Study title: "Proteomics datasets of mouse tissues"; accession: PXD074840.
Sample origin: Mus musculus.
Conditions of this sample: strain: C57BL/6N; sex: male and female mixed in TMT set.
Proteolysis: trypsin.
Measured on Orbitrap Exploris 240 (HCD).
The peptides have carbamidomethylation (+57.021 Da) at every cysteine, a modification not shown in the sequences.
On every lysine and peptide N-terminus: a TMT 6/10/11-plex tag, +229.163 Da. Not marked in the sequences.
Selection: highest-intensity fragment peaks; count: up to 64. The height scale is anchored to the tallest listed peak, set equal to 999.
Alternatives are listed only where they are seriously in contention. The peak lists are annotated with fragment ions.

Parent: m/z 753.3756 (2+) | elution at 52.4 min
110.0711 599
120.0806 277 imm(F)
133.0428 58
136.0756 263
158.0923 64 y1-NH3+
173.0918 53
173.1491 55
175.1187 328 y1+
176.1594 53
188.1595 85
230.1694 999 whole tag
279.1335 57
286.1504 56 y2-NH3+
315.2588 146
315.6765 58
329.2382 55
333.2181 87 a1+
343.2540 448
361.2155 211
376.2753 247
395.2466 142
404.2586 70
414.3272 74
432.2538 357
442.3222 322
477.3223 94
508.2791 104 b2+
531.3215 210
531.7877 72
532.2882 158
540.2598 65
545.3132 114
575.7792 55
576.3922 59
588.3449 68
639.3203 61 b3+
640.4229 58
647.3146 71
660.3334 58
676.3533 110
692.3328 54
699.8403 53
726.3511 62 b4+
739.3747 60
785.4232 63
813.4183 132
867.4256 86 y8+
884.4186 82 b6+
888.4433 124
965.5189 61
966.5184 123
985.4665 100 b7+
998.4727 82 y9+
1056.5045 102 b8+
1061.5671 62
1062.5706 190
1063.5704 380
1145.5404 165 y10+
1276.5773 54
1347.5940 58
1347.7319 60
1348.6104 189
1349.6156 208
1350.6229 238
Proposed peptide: MFMSSATAFQR
How sure: near certain, 99%
Modified residues: only the fixed ones
Formula: C63[13C]4H105N16[15N]O18S2
Monoisotopic mass: 1504.7369 Da
Error: -0.2 ppm
Share of listed intensity explained: 29%
Bond coverage: 8 of 10
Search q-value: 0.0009
From protein: Microsomal glutathione S-transferase 1 (Mgst1, Q91VS7)
Location: 28-38
Measured neutral mass: 1504.737 Da
Cleavage: one end was not made by the enzyme